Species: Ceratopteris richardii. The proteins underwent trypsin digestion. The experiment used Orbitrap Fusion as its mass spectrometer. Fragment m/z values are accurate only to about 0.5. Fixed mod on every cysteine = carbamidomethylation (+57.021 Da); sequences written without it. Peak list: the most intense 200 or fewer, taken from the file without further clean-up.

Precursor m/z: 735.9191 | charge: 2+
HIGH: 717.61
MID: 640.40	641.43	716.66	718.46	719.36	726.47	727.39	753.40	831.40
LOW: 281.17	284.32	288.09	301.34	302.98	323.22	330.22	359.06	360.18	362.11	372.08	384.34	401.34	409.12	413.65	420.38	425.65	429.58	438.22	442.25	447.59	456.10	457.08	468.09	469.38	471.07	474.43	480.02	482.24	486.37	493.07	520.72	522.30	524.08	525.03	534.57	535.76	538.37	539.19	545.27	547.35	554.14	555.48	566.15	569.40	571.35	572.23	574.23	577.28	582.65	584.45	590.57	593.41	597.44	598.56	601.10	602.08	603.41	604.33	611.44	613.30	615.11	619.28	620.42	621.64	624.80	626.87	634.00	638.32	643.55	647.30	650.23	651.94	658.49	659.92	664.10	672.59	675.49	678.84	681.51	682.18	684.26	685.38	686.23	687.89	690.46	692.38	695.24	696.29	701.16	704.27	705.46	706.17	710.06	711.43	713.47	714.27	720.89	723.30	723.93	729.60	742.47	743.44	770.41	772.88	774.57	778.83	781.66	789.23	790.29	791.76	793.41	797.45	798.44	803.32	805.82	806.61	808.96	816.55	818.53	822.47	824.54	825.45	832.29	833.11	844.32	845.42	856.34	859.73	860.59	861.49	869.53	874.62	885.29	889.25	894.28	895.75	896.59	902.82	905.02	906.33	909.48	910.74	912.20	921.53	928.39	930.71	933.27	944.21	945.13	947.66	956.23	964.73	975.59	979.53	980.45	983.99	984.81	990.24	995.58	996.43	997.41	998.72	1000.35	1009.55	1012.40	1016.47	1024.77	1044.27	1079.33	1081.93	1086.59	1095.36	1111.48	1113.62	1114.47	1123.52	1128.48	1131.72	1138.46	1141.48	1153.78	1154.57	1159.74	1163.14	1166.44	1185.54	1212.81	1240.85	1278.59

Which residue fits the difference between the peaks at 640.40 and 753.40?
They sit 113.00 apart, and that matches leucine or isoleucine (L/I) (residue mass 113.08).

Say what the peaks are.
640.40 = y6, 753.40 = y7, 824.54 = y8, 1024.77 = y10, 831.40 = b8, 619.28 = a6, 726.47 = p-18(2+), 641.43 = y6 13C, 825.45 = y8 13C, 832.29 = b8 13C

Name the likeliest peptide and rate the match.
  FAVEEAAIPVIVGR (confidence 0.99)

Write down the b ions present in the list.
b8.